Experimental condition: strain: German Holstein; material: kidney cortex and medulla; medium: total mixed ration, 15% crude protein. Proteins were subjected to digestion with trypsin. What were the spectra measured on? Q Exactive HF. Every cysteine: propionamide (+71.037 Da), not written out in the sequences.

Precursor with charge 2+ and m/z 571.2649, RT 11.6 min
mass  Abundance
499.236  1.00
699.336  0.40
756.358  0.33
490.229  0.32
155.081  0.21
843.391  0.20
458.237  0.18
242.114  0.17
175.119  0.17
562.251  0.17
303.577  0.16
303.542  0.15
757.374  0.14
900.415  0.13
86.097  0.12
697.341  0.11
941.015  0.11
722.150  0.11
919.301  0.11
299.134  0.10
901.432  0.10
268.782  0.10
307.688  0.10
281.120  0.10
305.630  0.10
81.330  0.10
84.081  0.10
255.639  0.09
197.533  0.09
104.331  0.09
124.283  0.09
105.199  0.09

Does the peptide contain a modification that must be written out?
Negative.

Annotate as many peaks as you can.
155.081 int. GP, 175.119 y1, 242.114 b3, 281.120 b4-H2O, 299.134 b4, 458.237 y4, 490.229 y11-H2O 2+, 499.236 y11 2+, 562.251 p-H2O 2+, 699.336 y7, 756.358 y8, 843.391 y9, 900.415 y10

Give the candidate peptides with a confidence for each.
SGPGSGPGSGPER (almost certain, 99%)

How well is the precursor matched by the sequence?
The error is -0.6 ppm relative to the theoretical m/z of 571.2653.